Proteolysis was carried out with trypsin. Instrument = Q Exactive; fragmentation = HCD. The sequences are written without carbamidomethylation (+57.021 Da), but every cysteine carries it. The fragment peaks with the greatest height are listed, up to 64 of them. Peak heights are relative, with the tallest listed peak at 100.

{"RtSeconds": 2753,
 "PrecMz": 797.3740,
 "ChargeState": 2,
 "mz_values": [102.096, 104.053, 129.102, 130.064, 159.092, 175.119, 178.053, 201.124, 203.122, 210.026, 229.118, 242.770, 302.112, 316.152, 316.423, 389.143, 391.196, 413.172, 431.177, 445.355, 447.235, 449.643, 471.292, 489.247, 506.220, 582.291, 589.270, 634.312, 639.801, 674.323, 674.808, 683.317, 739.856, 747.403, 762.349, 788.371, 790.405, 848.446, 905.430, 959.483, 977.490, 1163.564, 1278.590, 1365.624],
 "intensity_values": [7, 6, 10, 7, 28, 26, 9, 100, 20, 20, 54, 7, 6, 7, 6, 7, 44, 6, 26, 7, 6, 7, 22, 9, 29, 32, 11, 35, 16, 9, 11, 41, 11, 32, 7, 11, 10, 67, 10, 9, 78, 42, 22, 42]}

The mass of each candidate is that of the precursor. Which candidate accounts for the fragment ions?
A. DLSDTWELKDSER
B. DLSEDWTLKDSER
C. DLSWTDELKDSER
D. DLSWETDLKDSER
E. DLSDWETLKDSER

The answer is E.

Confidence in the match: confident
Fragment assignments: {"201.124": "a2+", "977.490": "y8+", "848.446": "y7+", "229.118": "b2+", "391.196": "y3+", "1163.564": "y9+", "1365.624": "y11+", "683.317": "y11++", "634.312": "y5+", "582.291": "y9++", "747.403": "y6+", "506.220": "y4+", "159.092": "immonium W", "175.119": "y1+", "431.177": "b4+", "1278.590": "y10+", "639.801": "y10++", "788.371": "prec-H2O++", "739.856": "y12++", "674.808": "y11-NH3++", "959.483": "y8-H2O+", "489.247": "y8++", "389.143": "int(SDW)", "316.152": "b3+", "413.172": "b4-H2O+", "302.112": "int(DW)"}